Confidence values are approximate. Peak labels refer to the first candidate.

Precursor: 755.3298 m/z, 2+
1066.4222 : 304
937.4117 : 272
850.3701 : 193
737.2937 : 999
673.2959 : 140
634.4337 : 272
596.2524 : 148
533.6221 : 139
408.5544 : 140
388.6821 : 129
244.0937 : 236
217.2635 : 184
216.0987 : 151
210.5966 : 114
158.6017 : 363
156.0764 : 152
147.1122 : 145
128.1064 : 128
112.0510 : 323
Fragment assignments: 156.0764 -> y1 +H | 737.2937 -> y6 | 850.3701 -> y7 +I | 937.4117 -> y8 +S | 673.2959 -> y6-CH4SO
Possible peptides:
1) ISNEESISAM[+15.9949]FEH, highly likely
PTMs: oxidation on M10
Elemental formula: C63H96N16O25S
Calculated mass: 1508.6453 Da
Precursor error: -0.2 ppm
Cleavages seen: 4 of 12
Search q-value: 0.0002
Measured neutral mass: 1508.645 Da

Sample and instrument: Sample origin: Escherichia coli. Recorded for this sample: strain: chi1488 (minicell-producing); material: minicells (cell poles); extract: anti-GFP pull-down of MS2-GFP-bound RNA, on-bead tryptic digest. enzyme=trypsin. The data come from Q Exactive Plus. Peaks come from MaxQuant's processed lists, in which most multiply charged fragments are given as 1+.